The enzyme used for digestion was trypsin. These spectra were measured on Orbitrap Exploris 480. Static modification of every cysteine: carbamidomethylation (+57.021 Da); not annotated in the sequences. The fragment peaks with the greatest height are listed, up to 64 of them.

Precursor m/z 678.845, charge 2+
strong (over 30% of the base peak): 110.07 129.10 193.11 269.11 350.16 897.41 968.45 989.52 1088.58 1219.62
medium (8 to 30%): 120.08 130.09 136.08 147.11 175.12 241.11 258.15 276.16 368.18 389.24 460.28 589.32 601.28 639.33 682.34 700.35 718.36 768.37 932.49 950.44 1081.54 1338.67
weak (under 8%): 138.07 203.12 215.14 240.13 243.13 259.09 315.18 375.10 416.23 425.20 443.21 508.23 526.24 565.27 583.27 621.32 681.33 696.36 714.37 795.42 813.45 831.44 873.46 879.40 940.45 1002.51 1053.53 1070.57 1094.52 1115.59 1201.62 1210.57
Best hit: HMVGTIEEAIEK
Estimated confidence: confident
PTMs: none; Formula: C58H97N15O20S; Share of listed intensity explained: 81%; Bonds covered: 11 of 11; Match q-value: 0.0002; Measured neutral mass: 1355.675 Da; Specificity: one end was not made by the enzyme; Residues the ladder does not order: none
Fragment ions:
m/z 110.07: imm H
m/z 129.10: y(1)-H2O
m/z 130.09: y(1)-NH3
m/z 147.11: y(1)
m/z 215.14: internal-TI
m/z 241.11: a(2)
m/z 243.13: internal-IE
m/z 258.15: y(2)-H2O
m/z 259.09: internal-EE
m/z 269.11: b(2)
m/z 276.16: y(2)
m/z 350.16: b(3)-H2O
m/z 368.18: b(3)
m/z 389.24: y(3)
m/z 416.23: y(7)^2+
m/z 425.20: b(4)
m/z 443.21: internal-IEEA
m/z 460.28: y(4)
m/z 508.23: b(5)-H2O
m/z 526.24: b(5)
m/z 589.32: y(5)
m/z 621.32: b(6)-H2O
m/z 639.33: b(6)
m/z 700.35: y(6)-H2O
m/z 718.36: y(6)
m/z 768.37: b(7)
m/z 831.44: y(7)
m/z 879.40: b(8)-H2O
m/z 897.41: b(8)
m/z 932.49: y(8)
m/z 940.45: a(9)
m/z 950.44: b(9)-H2O
m/z 968.45: b(9)
m/z 989.52: y(9)
m/z 1070.57: y(10)-H2O
m/z 1081.54: b(10)
m/z 1088.58: y(10)
m/z 1201.62: y(11)-H2O
m/z 1210.57: b(11)
m/z 1219.62: y(11)